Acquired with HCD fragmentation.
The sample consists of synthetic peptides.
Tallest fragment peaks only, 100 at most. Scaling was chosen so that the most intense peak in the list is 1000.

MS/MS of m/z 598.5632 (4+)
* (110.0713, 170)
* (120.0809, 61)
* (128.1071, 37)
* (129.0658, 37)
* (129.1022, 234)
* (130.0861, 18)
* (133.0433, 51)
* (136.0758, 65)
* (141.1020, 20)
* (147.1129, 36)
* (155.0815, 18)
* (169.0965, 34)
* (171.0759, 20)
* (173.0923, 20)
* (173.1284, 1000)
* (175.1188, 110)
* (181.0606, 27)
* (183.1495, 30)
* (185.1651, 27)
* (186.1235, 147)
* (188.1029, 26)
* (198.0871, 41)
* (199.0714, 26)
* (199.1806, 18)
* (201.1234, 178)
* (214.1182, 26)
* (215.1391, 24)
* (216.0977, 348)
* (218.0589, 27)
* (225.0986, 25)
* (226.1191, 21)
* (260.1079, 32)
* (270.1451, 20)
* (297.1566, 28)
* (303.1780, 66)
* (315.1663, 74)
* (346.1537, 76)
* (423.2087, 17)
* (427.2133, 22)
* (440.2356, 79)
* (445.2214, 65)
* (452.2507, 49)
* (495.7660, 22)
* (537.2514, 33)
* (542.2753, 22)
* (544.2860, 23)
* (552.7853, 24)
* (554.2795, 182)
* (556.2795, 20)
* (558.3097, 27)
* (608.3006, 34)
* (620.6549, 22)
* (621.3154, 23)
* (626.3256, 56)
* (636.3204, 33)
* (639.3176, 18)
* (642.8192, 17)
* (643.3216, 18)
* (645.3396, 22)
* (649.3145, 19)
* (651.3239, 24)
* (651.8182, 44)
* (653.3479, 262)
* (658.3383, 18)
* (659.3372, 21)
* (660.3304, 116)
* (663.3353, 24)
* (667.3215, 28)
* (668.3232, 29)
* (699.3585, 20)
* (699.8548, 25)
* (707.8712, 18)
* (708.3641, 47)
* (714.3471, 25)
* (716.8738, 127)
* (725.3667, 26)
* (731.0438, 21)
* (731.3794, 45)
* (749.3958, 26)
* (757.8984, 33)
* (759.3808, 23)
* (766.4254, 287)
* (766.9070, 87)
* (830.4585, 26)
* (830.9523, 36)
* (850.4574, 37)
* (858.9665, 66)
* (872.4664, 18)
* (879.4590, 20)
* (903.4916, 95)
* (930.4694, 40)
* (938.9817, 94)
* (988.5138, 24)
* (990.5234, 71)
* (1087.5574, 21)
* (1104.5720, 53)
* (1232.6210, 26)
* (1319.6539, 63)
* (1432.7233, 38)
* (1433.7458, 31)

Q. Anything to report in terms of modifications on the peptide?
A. Yes. Reportable: carbamidomethylation on C6.

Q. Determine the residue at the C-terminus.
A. R (arginine).

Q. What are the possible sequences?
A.
- SLTNVC(cam)GKVLSQNSHLVNHQR [very high]

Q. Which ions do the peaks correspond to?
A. 110.07 [Imm-H], 133.04 [Imm-C(cam)], 173.13 [a2], 175.12 [y1], 186.12 [internal GK], 188.10 [internal TN-CO], 198.09 [internal TN-H2O], 201.12 [b2], 214.12 [internal NV], 215.14 [internal LT], 216.10 [internal TN], 218.06 [internal C(cam)G], 225.10 [internal SH], 260.11 [internal VC(cam)], 297.16 [internal TNV-H2O], 303.18 [y2], 315.17 [internal TNV], 346.15 [internal C(cam)GK], 423.21 [y3-NH3], 440.24 [y3], 445.22 [internal VC(cam)GK], 452.25 [y7++], 495.77 [y8++], 537.25 [y4-NH3], 552.79 [y9++], 554.28 [y4], 608.30 [y10-NH3++], 626.33 [y16+++], 636.32 [y5-NH3], 651.32 [y11-H2O++], 651.82 [y11-NH3++], 653.35 [y5], 660.33 [y11++], 707.87 [y12-H2O++], 708.36 [y12-NH3++], 716.87 [y12++], 731.04 [y19+++], 731.38 [y19+++ 13C], 749.40 [y6-NH3], 757.90 [y13-NH3++], 766.43 [y6], 830.46 [y14++], 850.46 [y15-NH3++], 858.97 [y15++], 903.49 [y7], 930.47 [y16-NH3++], 938.98 [y16++], 988.51 [y17++], 990.52 [y8], 1104.57 [y9], 1232.62 [y10], 1319.65 [y11], 1432.72 [y12]